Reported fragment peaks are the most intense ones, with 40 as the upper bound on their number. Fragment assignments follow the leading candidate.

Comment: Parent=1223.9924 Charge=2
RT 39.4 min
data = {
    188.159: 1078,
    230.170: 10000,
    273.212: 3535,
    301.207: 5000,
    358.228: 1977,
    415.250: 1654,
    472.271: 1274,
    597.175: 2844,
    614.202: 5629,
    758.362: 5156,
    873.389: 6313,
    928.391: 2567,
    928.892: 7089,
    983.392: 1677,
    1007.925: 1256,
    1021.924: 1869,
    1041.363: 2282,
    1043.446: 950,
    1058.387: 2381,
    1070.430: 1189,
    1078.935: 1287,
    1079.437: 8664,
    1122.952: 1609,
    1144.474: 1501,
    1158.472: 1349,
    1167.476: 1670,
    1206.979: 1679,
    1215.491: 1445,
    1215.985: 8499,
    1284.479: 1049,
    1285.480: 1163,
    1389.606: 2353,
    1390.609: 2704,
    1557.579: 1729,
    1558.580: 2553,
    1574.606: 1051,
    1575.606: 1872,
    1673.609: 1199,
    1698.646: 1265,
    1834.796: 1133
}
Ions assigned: y_6 (614.20); y_10 (1058.39); y_15 (1574.61); b_1 (301.21); b_2 (358.23); b_3 (415.25); b_4 (472.27); b_8 (758.36); b_9 (873.39); b_14 (1389.61); y_6-NH3 (597.18); y_10-NH3 (1041.36); y_15-NH3 (1557.58); a_1 (273.21); p-NH3++ (1215.49); whole tag (230.17); b_14 M+1 (1390.61); y_15-NH3 M+1 (1558.58); y_15 M+1 (1575.61)
Match: (tmt)-AGGGGGGDDSSVQDESLDGEDSAN with a sodium ion in place of a proton (+21.982 Da) (unlocalised) - 0.40

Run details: Species sampled: Drosophila melanogaster. Conditions of this sample: material: embryos; time: 18-24 h after egg laying; extract: anti-HA immunoprecipitation; mixed conditions: BRWD3-HA IP and Oregon-R control IP, 3 replicates each. Protein cleavage by trypsin. Fragmentation was carried out by HCD, with Orbitrap Fusion as the instrument.